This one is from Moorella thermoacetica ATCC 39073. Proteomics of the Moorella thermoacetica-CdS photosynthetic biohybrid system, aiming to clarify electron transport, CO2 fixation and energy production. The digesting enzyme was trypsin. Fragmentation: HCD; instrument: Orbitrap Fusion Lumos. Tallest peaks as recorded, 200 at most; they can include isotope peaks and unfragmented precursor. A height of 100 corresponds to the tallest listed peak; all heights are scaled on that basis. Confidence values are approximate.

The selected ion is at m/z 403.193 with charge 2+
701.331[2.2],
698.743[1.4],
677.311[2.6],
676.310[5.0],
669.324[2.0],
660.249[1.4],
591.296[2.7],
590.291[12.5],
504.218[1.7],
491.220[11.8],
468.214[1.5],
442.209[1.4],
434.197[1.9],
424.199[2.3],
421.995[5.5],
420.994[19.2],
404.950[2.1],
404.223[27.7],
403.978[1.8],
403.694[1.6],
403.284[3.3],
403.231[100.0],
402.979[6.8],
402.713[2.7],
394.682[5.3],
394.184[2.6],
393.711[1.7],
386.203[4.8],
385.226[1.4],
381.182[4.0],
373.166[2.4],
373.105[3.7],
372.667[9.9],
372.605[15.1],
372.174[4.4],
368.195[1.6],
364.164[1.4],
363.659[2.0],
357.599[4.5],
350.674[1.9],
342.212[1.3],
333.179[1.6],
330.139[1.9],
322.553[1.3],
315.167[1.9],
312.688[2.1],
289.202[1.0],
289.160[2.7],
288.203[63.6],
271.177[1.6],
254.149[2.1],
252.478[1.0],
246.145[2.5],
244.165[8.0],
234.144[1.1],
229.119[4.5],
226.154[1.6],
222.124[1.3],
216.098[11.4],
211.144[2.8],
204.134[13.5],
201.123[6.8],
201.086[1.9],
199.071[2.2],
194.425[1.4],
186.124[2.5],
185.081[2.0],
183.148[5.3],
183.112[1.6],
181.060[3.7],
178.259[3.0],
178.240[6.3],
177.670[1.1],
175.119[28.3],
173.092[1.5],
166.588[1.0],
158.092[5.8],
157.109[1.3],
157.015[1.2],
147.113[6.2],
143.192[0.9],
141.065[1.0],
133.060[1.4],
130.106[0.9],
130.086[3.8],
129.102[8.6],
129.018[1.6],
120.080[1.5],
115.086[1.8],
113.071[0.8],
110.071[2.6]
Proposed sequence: SQVGSGDR, probability 0.90
Molecular formula: C30H52N12O14
Calculated monoisotopic mass: 804.3726 Da
Share of listed intensity explained: 17%
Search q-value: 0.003
Explained peaks: y1-H2O = 157.11, y1-NH3 = 158.09, y1 = 175.12, b2-NH3 = 199.07, b2 = 216.10, b3 = 315.17, y3-NH3 = 330.14, y7-H2O^2 = 350.67, precursor-H2O^2 = 394.18, precursor-NH3^2 = 394.68, y4 = 434.20, y5 = 491.22, y6 = 590.29, y6 M+1 = 591.30